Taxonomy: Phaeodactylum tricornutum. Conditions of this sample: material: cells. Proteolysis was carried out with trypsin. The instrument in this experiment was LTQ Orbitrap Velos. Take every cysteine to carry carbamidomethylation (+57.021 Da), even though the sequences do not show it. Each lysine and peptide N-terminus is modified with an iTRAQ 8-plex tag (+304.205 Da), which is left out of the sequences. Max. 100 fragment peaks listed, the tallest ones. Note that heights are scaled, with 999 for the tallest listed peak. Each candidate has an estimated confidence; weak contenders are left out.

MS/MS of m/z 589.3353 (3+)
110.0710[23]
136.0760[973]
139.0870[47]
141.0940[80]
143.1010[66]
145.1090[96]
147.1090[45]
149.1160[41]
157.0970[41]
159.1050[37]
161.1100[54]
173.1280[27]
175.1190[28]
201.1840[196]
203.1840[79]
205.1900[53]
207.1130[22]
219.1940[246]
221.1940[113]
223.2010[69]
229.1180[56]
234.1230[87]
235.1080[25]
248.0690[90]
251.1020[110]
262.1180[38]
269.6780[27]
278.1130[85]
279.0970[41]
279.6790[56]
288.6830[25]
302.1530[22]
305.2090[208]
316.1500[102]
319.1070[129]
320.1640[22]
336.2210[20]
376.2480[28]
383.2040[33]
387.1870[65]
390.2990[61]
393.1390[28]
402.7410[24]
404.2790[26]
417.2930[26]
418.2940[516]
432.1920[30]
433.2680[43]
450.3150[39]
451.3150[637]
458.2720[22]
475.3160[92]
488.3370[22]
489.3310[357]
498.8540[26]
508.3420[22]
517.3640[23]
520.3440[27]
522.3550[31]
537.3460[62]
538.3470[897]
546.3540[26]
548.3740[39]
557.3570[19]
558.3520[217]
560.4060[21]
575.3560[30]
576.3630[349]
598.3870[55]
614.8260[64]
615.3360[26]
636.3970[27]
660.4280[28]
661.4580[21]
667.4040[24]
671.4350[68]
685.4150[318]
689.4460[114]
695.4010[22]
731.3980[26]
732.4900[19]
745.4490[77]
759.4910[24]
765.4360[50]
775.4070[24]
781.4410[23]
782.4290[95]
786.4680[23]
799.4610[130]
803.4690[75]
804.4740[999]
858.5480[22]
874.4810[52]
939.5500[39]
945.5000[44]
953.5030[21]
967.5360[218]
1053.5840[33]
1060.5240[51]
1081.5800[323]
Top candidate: IASLDYNFSK
Est. probability: 0.99
Mods: only the fixed ones | Formula: C67[13C]14H128N18[15N]2O23 | Calculated monoisotopic mass: 1764.9872 Da | Mass error: -1.7 ppm | Intensity explained: 70% | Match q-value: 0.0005 | Species: Phaeodactylum tricornutum | Neutral mass: 1764.984 Da
Peaks accounted for:
451.3150 y1 +K
538.3470 y2 +S
269.6780 y2(2+)
685.4150 y3 +F
799.4610 y4 +N
418.2940 b1 +I
489.3310 b2 +A
576.3630 b3 +S
689.4460 b4 +L
804.4740 b5 +D
967.5360 b6 +Y
1081.5800 b7 +N
667.4040 y3-18
781.4410 y4-18
782.4290 y4-17
945.5000 y5-17
1060.5240 y6-17
558.3520 b3-18
671.4350 b4-18
786.4680 b5-18
390.2990 a1
1053.5840 a7
207.1130 int FS-28
229.1180 int LD
234.1230 int NF-28
235.1080 int FS
251.1020 int DY-28
262.1180 int NF
278.1130 int YN
279.0970 int DY
316.1500 int SLD
387.1870 int ASLD
393.1390 int DYN
136.0760 immonium Y
305.2090 tag ion